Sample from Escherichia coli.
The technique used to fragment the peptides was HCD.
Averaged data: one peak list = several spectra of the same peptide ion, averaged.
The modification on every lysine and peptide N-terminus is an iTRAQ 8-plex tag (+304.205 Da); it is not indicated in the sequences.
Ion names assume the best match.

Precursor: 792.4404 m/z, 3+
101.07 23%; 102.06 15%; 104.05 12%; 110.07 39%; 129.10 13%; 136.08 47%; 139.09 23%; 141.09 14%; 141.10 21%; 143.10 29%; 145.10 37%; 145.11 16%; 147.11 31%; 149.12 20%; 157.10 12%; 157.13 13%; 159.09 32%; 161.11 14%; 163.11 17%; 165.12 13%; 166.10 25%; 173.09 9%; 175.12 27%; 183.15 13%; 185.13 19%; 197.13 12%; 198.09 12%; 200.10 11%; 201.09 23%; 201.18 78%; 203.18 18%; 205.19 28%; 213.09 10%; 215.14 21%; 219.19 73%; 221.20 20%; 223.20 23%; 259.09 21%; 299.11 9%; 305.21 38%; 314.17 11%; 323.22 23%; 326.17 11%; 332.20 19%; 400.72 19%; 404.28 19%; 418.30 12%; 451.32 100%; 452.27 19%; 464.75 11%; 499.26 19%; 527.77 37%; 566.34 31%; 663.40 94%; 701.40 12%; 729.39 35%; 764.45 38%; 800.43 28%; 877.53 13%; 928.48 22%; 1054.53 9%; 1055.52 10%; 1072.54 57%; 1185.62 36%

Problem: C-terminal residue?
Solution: Lysine, K.

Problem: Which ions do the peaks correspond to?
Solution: 451.32 y1, 663.40 y3, 332.20 y3++, 764.45 y4, 877.53 y5, 729.39 b4, 800.43 b5, 928.48 b6, 1072.54 b8, 1185.62 b9, 1054.53 b8-H2O, 701.40 a4, 314.17 int(LAE), 101.07 Q immonium, 102.06 E immonium, 136.08 Y immonium, 305.21 whole tag, 1055.52 b8-H2O isotope

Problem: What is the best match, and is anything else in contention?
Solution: FGGYAQSGLLAEITPDK (confidence 99%)

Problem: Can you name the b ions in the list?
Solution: b4, b5, b6, b8 and b9.

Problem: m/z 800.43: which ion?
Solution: Peak at m/z 800.43, assigned b5: the first 5 residues (FGGYA), charge 1+.

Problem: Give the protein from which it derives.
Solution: Maltose/maltodextrin-binding periplasmic protein (malE, P0AEX9), residues 93 to 109.

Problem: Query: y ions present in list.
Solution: y1, y3, y4 and y5.